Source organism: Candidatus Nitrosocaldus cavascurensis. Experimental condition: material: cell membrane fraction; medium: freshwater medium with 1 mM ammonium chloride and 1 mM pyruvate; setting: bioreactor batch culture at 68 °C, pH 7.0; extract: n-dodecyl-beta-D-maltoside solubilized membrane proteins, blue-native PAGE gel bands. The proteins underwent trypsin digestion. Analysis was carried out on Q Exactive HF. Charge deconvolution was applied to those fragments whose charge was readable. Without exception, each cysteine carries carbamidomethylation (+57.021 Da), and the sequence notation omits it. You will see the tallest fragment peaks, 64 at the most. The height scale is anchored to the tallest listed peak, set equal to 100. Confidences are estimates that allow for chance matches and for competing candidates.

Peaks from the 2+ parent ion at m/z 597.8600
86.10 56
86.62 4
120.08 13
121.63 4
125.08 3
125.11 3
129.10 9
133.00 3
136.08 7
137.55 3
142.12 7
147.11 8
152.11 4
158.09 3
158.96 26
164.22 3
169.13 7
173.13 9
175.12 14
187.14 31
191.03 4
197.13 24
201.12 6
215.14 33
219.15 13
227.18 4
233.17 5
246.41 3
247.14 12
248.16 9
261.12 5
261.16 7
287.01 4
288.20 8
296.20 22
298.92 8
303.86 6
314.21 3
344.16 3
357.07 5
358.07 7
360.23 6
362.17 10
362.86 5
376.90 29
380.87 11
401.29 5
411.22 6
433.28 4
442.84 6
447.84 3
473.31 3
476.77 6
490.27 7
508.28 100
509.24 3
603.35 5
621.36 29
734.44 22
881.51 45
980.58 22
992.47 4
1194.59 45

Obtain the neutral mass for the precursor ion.
Taking the proton mass 1.00728 off the m/z and then multiplying by 2 gives 1193.705 Da.

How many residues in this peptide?
It contains 10 residues.

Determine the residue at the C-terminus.
K = lysine.

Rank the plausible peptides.
LTVFILPYTK (secure, 99%)

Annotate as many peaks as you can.
147.11 y1, 248.16 y2, 411.22 y3, 508.28 y4, 621.36 y5, 734.44 y6, 881.51 y7, 980.58 y8, 215.14 b2, 314.21 b3, 129.10 y1-H2O, 490.27 y4-H2O, 603.35 y5-H2O, 197.13 b2-H2O, 296.20 b3-H2O, 187.14 a2, 173.13 TV-CO internal, 201.12 TV internal, 219.15 VF-CO internal, 227.18 IL internal, 233.17 FI-CO internal, 247.14 VF internal, 261.12 PY internal, 261.16 FI internal, 344.16 PYT-H2O internal, 360.23 VFI internal, 362.17 PYT internal, 473.31 VFIL internal, 86.10 imm. L/I, 120.08 imm. F, 136.08 imm. Y

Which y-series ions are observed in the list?
y1, y2, y3, y4, y5, y6, y7 and y8.